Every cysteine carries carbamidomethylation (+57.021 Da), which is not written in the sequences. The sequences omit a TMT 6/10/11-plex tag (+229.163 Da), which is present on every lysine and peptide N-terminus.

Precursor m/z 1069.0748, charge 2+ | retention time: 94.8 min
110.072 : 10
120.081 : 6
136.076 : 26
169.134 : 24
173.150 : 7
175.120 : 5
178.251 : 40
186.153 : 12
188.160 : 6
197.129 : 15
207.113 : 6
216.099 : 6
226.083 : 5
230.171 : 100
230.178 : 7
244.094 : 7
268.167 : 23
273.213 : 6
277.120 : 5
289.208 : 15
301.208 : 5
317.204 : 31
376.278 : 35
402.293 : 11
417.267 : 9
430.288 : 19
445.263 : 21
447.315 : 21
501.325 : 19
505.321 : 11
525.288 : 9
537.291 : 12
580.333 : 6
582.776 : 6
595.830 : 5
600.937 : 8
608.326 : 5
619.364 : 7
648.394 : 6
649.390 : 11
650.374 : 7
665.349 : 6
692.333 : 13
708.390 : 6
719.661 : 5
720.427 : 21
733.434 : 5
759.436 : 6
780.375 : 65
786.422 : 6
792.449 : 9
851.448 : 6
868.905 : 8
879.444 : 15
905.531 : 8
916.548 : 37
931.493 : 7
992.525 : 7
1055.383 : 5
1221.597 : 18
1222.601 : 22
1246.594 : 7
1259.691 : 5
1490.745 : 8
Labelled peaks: 376.278 -> y1, 447.315 -> y2, 649.390 -> y3, 720.427 -> y4, 916.548 -> y6, 317.204 -> b1, 445.263 -> b2, 608.326 -> b3, 665.349 -> b4, 780.375 -> b5, 879.444 -> b6, 992.525 -> b7, 1221.597 -> b9, 430.288 -> y2-NH3, 289.208 -> a1, 417.267 -> a2, 580.333 -> a3, 851.448 -> a6, 169.134 -> int PV-CO, 197.129 -> int PV, 268.167 -> int PVA, 136.076 -> imm. Y, 230.171 -> intact tag, 1222.601 -> b9 isotope
Best match: SQYGDVINDPVAW[Oxidation]AK - 0.90
Modifications: oxidation on W13
Calculated monoisotopic mass: 2136.1257 Da
Error: +4.4 ppm
Share of listed intensity explained: 63%
Bond coverage: 12 of 14
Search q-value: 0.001
Species: Desulfitobacterium hafniense
Measured neutral mass: 2136.135 Da

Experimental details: Taxon: Desulfitobacterium hafniense DCB-2. The sample: strain: DCB-2; material: cells; extract: OFF-Gel peptide fraction; fraction: 01. Protease for the digest: trypsin. Mass spectrometer: Orbitrap Fusion Lumos. Fragmentation method: HCD.